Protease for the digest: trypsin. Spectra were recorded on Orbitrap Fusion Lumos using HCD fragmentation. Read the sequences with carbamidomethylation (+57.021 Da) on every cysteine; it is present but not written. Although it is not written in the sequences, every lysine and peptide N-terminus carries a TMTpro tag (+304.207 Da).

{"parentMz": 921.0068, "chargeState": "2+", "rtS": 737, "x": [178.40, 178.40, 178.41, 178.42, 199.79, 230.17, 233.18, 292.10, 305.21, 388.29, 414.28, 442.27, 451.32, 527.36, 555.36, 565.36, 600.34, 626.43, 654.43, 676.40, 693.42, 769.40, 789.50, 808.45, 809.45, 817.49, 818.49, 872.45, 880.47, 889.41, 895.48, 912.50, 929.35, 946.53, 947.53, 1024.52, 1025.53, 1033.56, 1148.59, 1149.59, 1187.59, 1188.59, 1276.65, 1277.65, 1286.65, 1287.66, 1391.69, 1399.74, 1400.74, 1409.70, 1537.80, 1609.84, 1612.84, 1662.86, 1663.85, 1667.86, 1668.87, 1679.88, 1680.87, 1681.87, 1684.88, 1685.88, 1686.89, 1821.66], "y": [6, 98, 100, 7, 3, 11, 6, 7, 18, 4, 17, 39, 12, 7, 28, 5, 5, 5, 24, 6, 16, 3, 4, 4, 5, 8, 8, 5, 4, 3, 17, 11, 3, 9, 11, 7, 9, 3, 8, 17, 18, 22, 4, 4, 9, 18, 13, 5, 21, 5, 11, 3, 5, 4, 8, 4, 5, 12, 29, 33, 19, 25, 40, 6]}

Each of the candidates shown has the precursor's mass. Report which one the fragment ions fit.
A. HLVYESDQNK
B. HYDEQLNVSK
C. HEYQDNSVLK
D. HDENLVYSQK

A.

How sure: very high, 99%
Explained peaks: 305.21 intact tag, 414.28 a1, 442.27 b1, 451.32 y1, 527.36 a2, 555.36 b2, 565.36 y2, 626.43 a3, 654.43 b3, 676.40 y3-NH3, 693.42 y3, 789.50 a4, 808.45 y4, 809.45 y4 isotope, 817.49 b4, 818.49 b4 isotope, 895.48 y5, 912.50 precursor-NH3++, 946.53 b5, 1024.52 y6, 1025.53 y6 isotope, 1033.56 b6, 1148.59 b7, 1187.59 y7, 1188.59 y7 isotope, 1276.65 b8, 1277.65 b8 isotope, 1286.65 y8, 1399.74 y9